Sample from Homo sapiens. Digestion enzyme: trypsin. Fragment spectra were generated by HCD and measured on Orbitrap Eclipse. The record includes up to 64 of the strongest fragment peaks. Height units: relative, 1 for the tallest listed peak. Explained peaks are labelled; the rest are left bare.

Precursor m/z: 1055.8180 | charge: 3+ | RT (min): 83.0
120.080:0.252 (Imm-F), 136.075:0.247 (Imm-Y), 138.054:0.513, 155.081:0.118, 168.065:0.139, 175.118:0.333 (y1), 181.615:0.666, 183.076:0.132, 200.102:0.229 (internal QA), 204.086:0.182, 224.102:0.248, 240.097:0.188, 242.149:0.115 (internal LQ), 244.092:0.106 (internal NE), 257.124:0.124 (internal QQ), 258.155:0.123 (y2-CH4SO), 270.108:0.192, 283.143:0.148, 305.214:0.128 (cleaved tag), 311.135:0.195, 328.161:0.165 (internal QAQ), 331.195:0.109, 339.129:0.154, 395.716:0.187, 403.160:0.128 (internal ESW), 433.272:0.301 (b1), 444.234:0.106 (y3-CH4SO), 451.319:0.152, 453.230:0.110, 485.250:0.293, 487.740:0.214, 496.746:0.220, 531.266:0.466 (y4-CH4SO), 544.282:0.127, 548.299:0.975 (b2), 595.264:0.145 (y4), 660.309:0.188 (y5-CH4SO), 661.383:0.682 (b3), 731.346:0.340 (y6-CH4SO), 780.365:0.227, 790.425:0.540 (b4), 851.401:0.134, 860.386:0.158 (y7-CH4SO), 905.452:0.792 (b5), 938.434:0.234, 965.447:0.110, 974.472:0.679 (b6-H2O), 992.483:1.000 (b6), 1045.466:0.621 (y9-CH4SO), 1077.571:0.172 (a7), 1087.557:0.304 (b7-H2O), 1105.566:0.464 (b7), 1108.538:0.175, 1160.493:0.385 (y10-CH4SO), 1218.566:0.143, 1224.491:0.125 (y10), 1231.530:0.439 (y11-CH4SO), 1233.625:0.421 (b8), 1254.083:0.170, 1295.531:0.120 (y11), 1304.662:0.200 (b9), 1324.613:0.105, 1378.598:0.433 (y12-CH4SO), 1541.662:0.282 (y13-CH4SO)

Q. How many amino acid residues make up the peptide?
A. Residue count: 24.

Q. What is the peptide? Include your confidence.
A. (tmtpro)-QDLEDSLQAQQYFADANEAESWM(ox)R, 99%

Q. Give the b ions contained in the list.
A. b1, b2, b3, b4, b5, b6, b7, b8 and b9.

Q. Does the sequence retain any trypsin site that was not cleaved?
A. Missed cleavages: none.

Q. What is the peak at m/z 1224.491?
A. The annotation at m/z 1224.491 is y10, which stands for the last 10 residues (DANEAESWMR), charge 1+.

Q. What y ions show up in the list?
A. y1, y4, y10 and y11.